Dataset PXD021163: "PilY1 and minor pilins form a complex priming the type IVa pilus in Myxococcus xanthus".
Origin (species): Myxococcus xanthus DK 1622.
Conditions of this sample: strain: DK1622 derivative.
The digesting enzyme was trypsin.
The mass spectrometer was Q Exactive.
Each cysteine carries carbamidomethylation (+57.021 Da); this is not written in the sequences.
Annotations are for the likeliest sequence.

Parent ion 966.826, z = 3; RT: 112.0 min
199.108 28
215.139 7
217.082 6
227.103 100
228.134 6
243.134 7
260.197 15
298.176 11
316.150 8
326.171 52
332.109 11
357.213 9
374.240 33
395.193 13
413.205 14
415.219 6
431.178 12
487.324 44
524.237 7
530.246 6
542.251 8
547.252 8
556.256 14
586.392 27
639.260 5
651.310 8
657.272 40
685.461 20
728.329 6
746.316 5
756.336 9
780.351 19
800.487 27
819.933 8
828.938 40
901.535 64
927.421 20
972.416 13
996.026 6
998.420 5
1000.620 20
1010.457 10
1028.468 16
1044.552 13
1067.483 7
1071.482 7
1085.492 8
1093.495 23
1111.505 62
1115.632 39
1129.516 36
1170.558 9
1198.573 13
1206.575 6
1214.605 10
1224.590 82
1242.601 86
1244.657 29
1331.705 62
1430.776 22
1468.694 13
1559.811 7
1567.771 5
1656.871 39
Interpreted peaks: 260.197 y2 +LK; 374.240 y3 +N; 487.324 y4 +L; 586.392 y5 +V; 685.461 y6 +V; 800.487 y7 +D; 901.535 y8 +T; 1115.632 y10 +DV; 1331.705 y12 +SE; 1430.776 y13 +V; 1559.811 y14 +E; 1656.871 y15 +P; 828.938 y15^2; 243.134 b2 +IE; 651.310 b6; 780.351 b7 +E; 927.421 b8 +F; 1028.468 b9 +T; 1129.516 b10 +T; 1242.601 b11 +I; 1468.694 b13 +PE; 1567.771 b14 +V; 1206.575 b22^2; 357.213 y3-17; 819.933 y15-18^2; 1010.457 b9-18; 1111.505 b10-18; 556.256 b10-18^2; 1224.590 b11-18; 215.139 a2; 1214.605 a11; 199.108 int. PE-28; 217.082 int. SE; 227.103 int. PE; 228.134 int. LN; 316.150 int. EVS; 326.171 int. PEV; 332.109 int. SED; 413.205 int. PEVS; 415.219 int. VTDV; 431.178 int. VSED; 657.272 int. PEVSED
Interpretation: IEGVDHEFTTIPEVSEDVTDVVLNLK
Probability: 99%
Runners-up: -
Modified residues: none
Molecular formula: C128H204N30O46
Monoisotopic mass: 2897.4546 Da
Explained intensity: 83%
Backbone bonds with an ion: 18 of 25
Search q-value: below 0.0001
Protein's organism: Myxococcus xanthus